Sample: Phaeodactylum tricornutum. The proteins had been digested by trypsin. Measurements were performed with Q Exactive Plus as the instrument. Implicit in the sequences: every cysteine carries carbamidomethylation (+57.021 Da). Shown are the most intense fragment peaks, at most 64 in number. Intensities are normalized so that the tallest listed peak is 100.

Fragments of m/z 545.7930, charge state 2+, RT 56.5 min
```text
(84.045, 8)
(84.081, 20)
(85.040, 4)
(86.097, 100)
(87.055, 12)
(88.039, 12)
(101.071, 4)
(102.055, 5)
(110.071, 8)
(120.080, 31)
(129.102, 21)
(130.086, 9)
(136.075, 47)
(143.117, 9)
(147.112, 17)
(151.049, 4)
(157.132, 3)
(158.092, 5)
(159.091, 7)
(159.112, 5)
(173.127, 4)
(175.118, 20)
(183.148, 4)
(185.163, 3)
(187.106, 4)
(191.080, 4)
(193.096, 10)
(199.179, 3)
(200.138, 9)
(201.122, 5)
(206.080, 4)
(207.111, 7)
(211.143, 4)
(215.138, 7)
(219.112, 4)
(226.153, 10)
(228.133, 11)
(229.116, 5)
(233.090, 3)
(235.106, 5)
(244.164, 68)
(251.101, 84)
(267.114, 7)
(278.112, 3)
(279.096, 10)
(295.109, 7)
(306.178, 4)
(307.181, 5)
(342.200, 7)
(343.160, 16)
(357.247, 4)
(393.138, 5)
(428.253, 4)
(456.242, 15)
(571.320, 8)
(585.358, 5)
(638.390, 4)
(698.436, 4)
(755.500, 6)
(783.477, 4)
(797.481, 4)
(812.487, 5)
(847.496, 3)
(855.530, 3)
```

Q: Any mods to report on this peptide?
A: Negative.

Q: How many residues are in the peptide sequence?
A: Peptide length = 9 residues.

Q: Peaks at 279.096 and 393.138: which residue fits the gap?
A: The step is 114.042; asparagine (N) has residue mass 114.043 and matches it.

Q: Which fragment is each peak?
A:
147.112  y1
244.164  y2
357.247  y3
585.358  y5
698.436  y6
812.487  y7
279.096  b2
393.138  b3
129.102  y1-H2O
130.086  y1-NH3
226.153  y2-H2O
88.039  a1
251.101  a2
183.148  IP-CO internal
200.138  NI-CO internal
201.122  ID-CO internal
211.143  IP internal
228.133  NI internal
229.116  ID internal
278.112  YN internal
342.200  IDL internal
343.160  NID internal
456.242  NIDL internal
84.081  immonium K-NH3
86.097  immonium L/I
87.055  immonium N
136.075  immonium Y

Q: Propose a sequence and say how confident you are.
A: DYNIDLIPK
Assignment confidence: 99%

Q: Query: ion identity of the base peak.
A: m/z 86.097 is immonium L/I: the immonium ion of leucine or isoleucine.

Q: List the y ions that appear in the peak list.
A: y1, y2, y3, y5, y6 and y7.

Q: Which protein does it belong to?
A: Rab GDP dissociation inhibitor (PTTT1_LOCUS21044, A0A8J9S678), residues 73 to 81.